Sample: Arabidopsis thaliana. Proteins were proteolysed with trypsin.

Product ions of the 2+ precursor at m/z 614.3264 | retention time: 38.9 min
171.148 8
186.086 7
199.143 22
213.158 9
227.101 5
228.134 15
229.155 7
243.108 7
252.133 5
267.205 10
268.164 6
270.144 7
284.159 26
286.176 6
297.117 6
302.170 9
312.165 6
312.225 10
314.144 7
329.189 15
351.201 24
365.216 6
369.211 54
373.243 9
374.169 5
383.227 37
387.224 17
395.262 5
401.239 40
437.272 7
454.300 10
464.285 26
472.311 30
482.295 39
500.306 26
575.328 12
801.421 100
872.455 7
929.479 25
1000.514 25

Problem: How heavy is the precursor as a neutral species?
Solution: The calculation (m/z − 1.00728) × 2 returns 1226.638 Da.

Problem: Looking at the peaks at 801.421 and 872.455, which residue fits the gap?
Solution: The peaks are 71.034 apart, matching alanine (A) with residue mass 71.037.

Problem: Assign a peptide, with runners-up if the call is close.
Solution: LNAGAPEFVPGR (99%)

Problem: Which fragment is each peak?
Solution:
b2 228.134
NAG internal 243.108
y3-NH3 312.165
NAGA internal 314.144
y3 329.189
PEF internal 374.169
y5 575.328
y7 801.421
y8 872.455
y9 929.479
y10 1000.514

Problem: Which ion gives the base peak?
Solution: m/z 801.421: y7, the last 7 residues (PEFVPGR), charge 1+.